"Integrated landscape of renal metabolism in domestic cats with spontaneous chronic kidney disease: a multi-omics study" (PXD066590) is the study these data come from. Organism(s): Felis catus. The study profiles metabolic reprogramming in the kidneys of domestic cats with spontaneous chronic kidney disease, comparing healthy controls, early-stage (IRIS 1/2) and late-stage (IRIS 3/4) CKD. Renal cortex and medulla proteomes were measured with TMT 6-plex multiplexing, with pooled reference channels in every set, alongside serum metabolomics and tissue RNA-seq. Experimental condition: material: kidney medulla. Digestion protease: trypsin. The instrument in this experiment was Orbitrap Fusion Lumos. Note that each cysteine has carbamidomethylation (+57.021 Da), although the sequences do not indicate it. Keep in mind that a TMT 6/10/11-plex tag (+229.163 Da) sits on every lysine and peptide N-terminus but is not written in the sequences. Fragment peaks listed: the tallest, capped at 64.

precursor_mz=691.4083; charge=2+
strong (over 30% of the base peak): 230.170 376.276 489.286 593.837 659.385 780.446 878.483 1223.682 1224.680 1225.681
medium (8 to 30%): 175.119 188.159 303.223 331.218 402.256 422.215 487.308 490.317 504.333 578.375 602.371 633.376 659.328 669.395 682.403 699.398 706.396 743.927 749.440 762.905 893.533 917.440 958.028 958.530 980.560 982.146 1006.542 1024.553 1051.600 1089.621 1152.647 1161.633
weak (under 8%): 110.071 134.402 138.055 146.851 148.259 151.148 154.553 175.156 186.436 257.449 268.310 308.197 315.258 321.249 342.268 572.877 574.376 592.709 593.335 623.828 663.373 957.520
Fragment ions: 230.17: whole tag, 780.45: y(4), 878.48: b(6), 376.28: y(1), 489.29: b(3), 682.40: p-H2O++, 1051.60: y(7), 602.37: b(4), 749.44: b(5), 331.22: b(1), 402.26: b(2), 504.33: y(2), 893.53: y(5), 980.56: y(6), 1006.54: b(7), 303.22: a(1), 633.38: y(3), 487.31: y(2)-NH3, 574.38: a(4)
Call: TASLFEQK 0.99
Modifications: only the fixed ones
Calculated mass: 1380.8019 Da
Backbone bonds with an ion: 7 of 7
Source protein: C2 domain-containing protein (MYOF, A0ABI7XJ63)
Location: 1956-1963